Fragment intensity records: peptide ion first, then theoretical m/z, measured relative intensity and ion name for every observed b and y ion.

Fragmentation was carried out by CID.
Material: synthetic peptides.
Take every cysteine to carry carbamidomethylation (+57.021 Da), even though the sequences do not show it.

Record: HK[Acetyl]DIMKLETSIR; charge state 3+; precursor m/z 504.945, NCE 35
-----
175.1190 <8> y1
268.6450 <2> b4²⁺
288.2030 <4> y2
303.1663 <2> y5²⁺
308.1717 <20> b2
334.1653 <2> b5²⁺
359.7083 <7> y6²⁺
375.2350 <15> y3
398.2127 <3> b6²⁺
423.1987 <41> b3
454.7548 <51> b7²⁺
476.2827 <82> y4
489.2761 <17> y8²⁺
519.2761 <15> b8²⁺
536.2827 <25> b4
545.8181 <42> y9²⁺
569.7999 <5> b9²⁺
603.3315 <34> y10²⁺
605.3253 <100> y5
613.3159 <8> b10²⁺
667.3232 <81> b5
669.8579 <12> b11²⁺
688.3843 <63> y11²⁺
718.4094 <81> y6
795.4182 <32> b6
846.5043 <12> y7
977.5448 <2> y8
-----

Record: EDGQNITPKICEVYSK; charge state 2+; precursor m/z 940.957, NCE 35
-----
397.2082 <11> y3
496.2766 <8> y4
544.1998 <2> b5
612.8183 <3> y10²⁺
625.3192 <3> y5
628.8006 <5> b11²⁺
657.2839 <5> b6
726.3818 <9> y12²⁺
742.8561 <3> b13²⁺
758.3315 <9> b7
785.3498 <14> y6
790.4111 <3> y13²⁺
818.9218 <100> y14²⁺
824.3878 <2> b14²⁺
867.9038 <4> b15²⁺
876.4352 <15> y15²⁺
898.4339 <10> y7
983.4792 <2> b9
1026.5288 <3> y8
1096.5634 <8> b10
1123.5817 <89> y9
1224.6293 <76> y10
1256.5940 <3> b11
1337.7134 <12> y11
1385.6366 <8> b12
1451.7562 <7> y12
1484.7050 <9> b13
1647.7683 <7> b14
1734.8003 <2> b15
-----

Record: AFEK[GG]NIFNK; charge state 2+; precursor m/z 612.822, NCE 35
-----
219.1128 <24> b2
261.1557 <43> y2
295.6503 <1> b4²⁺
318.1792 <1> y5²⁺
348.1554 <7> b3
352.6718 <1> b5²⁺
408.2242 <100> y3
409.2138 <13> b6²⁺
439.2481 <11> y6²⁺
482.7480 <3> b7²⁺
503.7694 <67> y7²⁺
521.3082 <34> y4
539.7695 <2> b8²⁺
577.3036 <44> y8²⁺
590.2933 <49> b4
635.3511 <77> y5
704.3362 <15> b5
817.4203 <75> b6
877.4890 <57> y6
964.4887 <63> b7
1006.5316 <54> y7
1078.5316 <34> b8
-----

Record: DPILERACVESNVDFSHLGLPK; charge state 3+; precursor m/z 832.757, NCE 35
-----
244.1656 <6> y2
326.1711 <3> b3
357.2496 <3> y3
414.2711 <10> y4
439.2551 <3> b4
449.7609 <6> y8²⁺
478.2369 <3> b8²⁺
507.2744 <6> y9²⁺
527.3552 <10> y5
556.8086 <3> y10²⁺
592.2924 <10> b10²⁺
613.8300 <6> y11²⁺
635.8085 <10> b11²⁺
657.3461 <16> y12²⁺
664.4141 <13> y6
692.8299 <16> b12²⁺
721.8674 <6> y13²⁺
724.3988 <13> b6
742.3641 <39> b13²⁺
751.4461 <19> y7
771.4016 <29> y14²⁺
799.8776 <10> b14²⁺
873.4118 <3> b15²⁺
886.9354 <6> y16²⁺
898.5145 <16> y8
955.4666 <16> b8
964.9860 <6> y17²⁺
985.4573 <13> b17²⁺
1013.5414 <74> y9
1029.5073 <16> y18²⁺
1041.9993 <23> b18²⁺
1054.5350 <19> b9
1070.5100 <35> b19²⁺
1086.0493 <29> y19²⁺
1112.6099 <19> y10
1127.0520 <100> b20²⁺
1142.5913 <6> y20²⁺
1175.5785 <6> b21²⁺
1183.5776 <16> b10
1226.6528 <6> y11
1270.6096 <6> b11
1313.6848 <6> y12
1384.6526 <3> b12
1442.7274 <3> y13
-----

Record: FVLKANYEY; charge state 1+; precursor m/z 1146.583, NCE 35
-----
360.2282 <4> b3
474.1871 <2> y3
488.3231 <14> b4
559.3602 <31> b5
588.2300 <4> y4
659.2672 <1> y5
673.4032 <34> b6
787.3621 <49> y6
836.4665 <85> b7
900.4462 <57> y7
965.5091 <100> b8
999.5146 <2> y8
-----

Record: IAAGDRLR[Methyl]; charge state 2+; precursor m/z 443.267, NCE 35
-----
185.1284 <57> b2
189.1346 <76> y1
256.1656 <11> b3
287.1770 <11> y4²⁺
302.2187 <26> y2
313.1870 <2> b4
315.6877 <20> y5²⁺
349.2032 <2> b7²⁺
351.2063 <87> y6²⁺
386.7249 <100> y7²⁺
428.2140 <65> b5
458.3198 <85> y3
584.3151 <37> b6
630.3682 <9> y5
697.3992 <65> b7
701.4053 <20> y6
772.4424 <9> y7
-----

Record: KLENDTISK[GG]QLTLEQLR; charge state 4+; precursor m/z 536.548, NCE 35
-----
175.1190 <3> y1
242.1863 <2> b2
243.1396 <5> b4²⁺
273.1557 <3> y4²⁺
288.2030 <6> y2
300.6530 <3> b5²⁺
329.6978 <17> y5²⁺
351.1768 <19> b6²⁺
371.2289 <6> b3
380.2216 <12> y6²⁺
407.7189 <19> b7²⁺
416.2616 <22> y3
424.5579 <4> b10³⁺
436.7636 <5> y7²⁺
443.9210 <15> y10³⁺
451.2349 <8> b8²⁺
462.2525 <8> b11³⁺
481.6157 <20> y11³⁺
485.2718 <3> b4
495.9351 <65> b12³⁺
500.7929 <8> y8²⁺
515.2983 <6> y12³⁺
545.3042 <62> y4
553.6406 <1> y13³⁺
572.3038 <8> b9²⁺
576.6440 <12> b14³⁺
591.6549 <3> y14³⁺
600.2988 <12> b5
619.3302 <10> b15³⁺
621.8619 <15> y9²⁺
634.6691 <1> y15³⁺
636.3331 <20> b10²⁺
657.0248 <36> b16³⁺
658.3882 <47> y5
665.3779 <100> y10²⁺
672.3638 <12> y16³⁺
692.8752 <22> b11²⁺
701.3464 <43> b6
721.9199 <45> y11²⁺
743.3990 <46> b12²⁺
759.4359 <8> y6
772.4437 <2> y12²⁺
799.9410 <9> b13²⁺
814.4305 <14> b7
864.4623 <2> b14²⁺
872.5200 <1> y7
901.4625 <2> b8
928.4916 <2> b15²⁺
-----

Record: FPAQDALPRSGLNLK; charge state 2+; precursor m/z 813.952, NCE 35
-----
245.1284 <3> b2
316.1656 <4> b3
374.2398 <3> y3
394.2429 <2> y7²⁺
444.2242 <5> b4
487.3239 <2> y4
499.3113 <2> y9²⁺
534.8298 <6> y10²⁺
542.2827 <3> b10²⁺
544.3453 <3> y5
559.2511 <21> b5
570.7935 <1> b11²⁺
592.3433 <2> y11²⁺
627.3355 <3> b12²⁺
630.2882 <4> b6
631.3774 <7> y6
656.3726 <15> y12²⁺
684.3569 <23> b13²⁺
691.8912 <25> y13²⁺
740.4175 <51> y14²⁺
743.3723 <17> b7
787.4785 <7> y7
884.5312 <100> y8
996.5261 <6> b9
997.6153 <20> y9
1068.6523 <42> y10
1083.5582 <3> b10
1140.5796 <2> b11
1183.6793 <22> y11
1253.6637 <7> b12
1311.7379 <13> y12
1367.7067 <7> b13
1382.7750 <12> y13
1480.7906 <7> b14
-----

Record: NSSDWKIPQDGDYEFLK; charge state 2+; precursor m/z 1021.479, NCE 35
-----
407.2653 <1> y3
590.2205 <6> b5
699.3712 <8> y5
718.3155 <6> b6
814.3981 <11> y6
818.3497 <1> b14²⁺
819.9117 <17> y13²⁺
831.3995 <44> b7
871.4196 <18> y7
877.4252 <2> y14²⁺
891.8839 <2> b15²⁺
920.9412 <2> y15²⁺
928.4523 <1> b8
948.4260 <4> b16²⁺
986.4465 <2> y8
1056.5109 <1> b9
1171.5378 <10> b10
1211.5579 <100> y10
1324.6420 <17> y11
1343.5862 <4> b12
1452.7369 <4> y12
1506.6495 <1> b13
1635.6921 <2> b14
1638.8163 <1> y13
1782.7606 <1> b15
1895.8446 <1> b16
-----

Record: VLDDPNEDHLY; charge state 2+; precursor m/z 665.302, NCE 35
-----
213.1598 <17> b2
295.1652 <2> y2
328.1867 <13> b3
432.2242 <4> y3
443.2137 <26> b4
444.1983 <16> y7²⁺
501.7118 <4> y8²⁺
518.2225 <3> b9²⁺
540.2664 <1> b5
547.2511 <10> y4
559.2253 <7> y9²⁺
574.7646 <27> b10²⁺
615.7673 <25> y10²⁺
654.3093 <2> b6
676.2937 <2> y5
783.3519 <5> b7
790.3366 <4> y6
887.3893 <71> y7
898.3788 <2> b8
1002.4163 <29> y8
1035.4377 <5> b9
1117.4432 <100> y9
1148.5219 <2> b10
1230.5273 <4> y10
-----

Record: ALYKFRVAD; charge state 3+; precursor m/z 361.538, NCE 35
-----
185.1284 <9> b2
449.7427 <100> y7²⁺
475.2845 <4> b8²⁺
476.2867 <2> b4
506.2847 <9> y8²⁺
607.3198 <2> y5
-----

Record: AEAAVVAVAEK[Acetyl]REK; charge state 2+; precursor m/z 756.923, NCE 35
-----
272.1241 <17> b3
276.1554 <3> y2
343.1612 <15> b4
432.2565 <10> y3
442.2296 <31> b5
486.7773 <7> y8²⁺
536.3115 <10> y9²⁺
541.2980 <35> b6
585.8457 <21> y10²⁺
602.3621 <46> y4
612.3351 <41> b7
619.3486 <6> b12²⁺
621.3643 <15> y11²⁺
656.8828 <31> y12²⁺
711.4036 <21> b8
721.4041 <19> y13²⁺
731.4046 <45> y5
782.4407 <6> b9
802.4418 <72> y6
901.5101 <70> y7
911.4833 <10> b10
972.5472 <100> y8
1071.6157 <76> y9
1081.5887 <5> b11
1170.6841 <13> y10
1237.6899 <11> b12
1241.7212 <3> y11
1312.7583 <6> y12
1366.7325 <14> b13
-----